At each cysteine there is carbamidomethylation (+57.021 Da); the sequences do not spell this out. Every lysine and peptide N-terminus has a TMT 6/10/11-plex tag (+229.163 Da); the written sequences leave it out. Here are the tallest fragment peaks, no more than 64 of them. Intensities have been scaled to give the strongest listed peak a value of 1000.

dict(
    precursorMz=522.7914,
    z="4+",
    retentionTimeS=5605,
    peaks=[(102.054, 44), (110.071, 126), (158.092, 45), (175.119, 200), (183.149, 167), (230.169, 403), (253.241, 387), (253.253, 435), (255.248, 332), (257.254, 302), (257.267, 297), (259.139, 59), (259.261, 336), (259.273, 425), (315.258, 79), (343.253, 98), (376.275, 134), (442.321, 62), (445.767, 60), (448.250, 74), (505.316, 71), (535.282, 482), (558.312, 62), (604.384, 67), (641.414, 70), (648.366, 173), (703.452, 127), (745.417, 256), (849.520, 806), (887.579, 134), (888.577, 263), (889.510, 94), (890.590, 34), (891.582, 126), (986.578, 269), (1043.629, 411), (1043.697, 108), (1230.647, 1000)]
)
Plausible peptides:
1. KFDHEDLPISTATR, 0.99
Modifications: only the fixed ones | Elemental formula: C87[13C]8H152N22[15N]2O28 | Calculated monoisotopic mass: 2087.1417 Da | Precursor error: -2.5 ppm | Matched intensity: 46% | Cleavages seen: 9 of 13 | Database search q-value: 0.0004 | Species: Mytilus galloprovincialis | Measured neutral mass: 2087.136 Da
Fragment ions: 175.119 = y1 | 448.250 = y4 | 535.282 = y5 | 648.366 = y6 | 745.417 = y7 | 849.520 = b3 | 986.578 = b4 | 558.312 = b5 2+ | 1230.647 = b6 | 158.092 = y1-NH3 | 259.139 = y2-NH3 | 102.054 = immonium E | 110.071 = immonium H | 230.169 = whole tag

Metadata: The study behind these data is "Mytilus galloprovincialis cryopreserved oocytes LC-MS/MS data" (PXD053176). The origin of the sample is Mytilus galloprovincialis. Sample details: material: oocytes; multiplexed conditions: seawater control, DMSO 1.5 M, ethylene glycol 1.5 M, each cryoprotectant with flash freezing or monitored slow freezing; fraction: 5. Proteins were cut into peptides with trypsin. Instrument used: LTQ Orbitrap Elite.